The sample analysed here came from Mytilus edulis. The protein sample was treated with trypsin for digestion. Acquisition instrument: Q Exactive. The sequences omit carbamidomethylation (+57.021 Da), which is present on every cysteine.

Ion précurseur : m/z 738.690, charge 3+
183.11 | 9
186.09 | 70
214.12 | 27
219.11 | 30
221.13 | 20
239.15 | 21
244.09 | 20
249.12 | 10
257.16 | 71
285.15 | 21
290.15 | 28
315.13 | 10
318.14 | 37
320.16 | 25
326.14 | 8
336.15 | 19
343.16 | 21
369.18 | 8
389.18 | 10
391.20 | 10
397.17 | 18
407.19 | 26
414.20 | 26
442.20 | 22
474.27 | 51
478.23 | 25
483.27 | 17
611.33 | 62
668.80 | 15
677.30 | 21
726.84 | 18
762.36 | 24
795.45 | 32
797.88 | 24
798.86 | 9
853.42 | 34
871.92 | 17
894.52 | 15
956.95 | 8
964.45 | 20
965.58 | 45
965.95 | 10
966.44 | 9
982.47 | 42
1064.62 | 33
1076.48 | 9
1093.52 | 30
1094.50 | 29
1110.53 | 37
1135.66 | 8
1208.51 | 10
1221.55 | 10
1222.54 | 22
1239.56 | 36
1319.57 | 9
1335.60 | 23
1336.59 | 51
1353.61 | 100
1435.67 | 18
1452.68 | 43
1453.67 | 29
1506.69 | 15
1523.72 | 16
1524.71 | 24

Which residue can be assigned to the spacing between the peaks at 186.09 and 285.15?
Gap 99.06: valine (V), residue mass 99.07.

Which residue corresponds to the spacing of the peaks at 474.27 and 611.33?
The residue matching the gap of 137.06 is histidine (H), residue mass 137.06.

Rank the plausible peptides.
1. GAGVSTFAAVNEQENQHGNGVK, 99%

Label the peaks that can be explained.
y12 (1353.61), a4 (257.16), b3 (186.09), y6 (611.33), y12-NH3 (1336.59), y5 (474.27), y13 (1452.68), y9 (982.47), y10 (1110.53), int. STF-H2O (318.14), y11 (1239.56), y8 (853.42), int. FA (219.11), y10-NH3 (1093.52), int. FAA (290.15), int. VN (214.12), int. AVNE (414.20), int. STFA (407.19), int. TFA (320.16), y14 M+1 (1524.71), y15++ (797.88), y14++ (762.36), y12-H2O (1335.60), y11-NH3 (1222.54), int. VNE (343.16), b4 (285.15), y12++ (677.30), y9-H2O (964.45), int. TF-CO (221.13), int. NE (244.09), int. STF (336.15), y13++ (726.84), y13-NH3 (1435.67), y14 (1523.72), y14-NH3 (1506.69), y12-NH3++ (668.80), int. TFAA (391.20), y11-H2O (1221.55), int. TF (249.12), y18-NH3++ (956.95)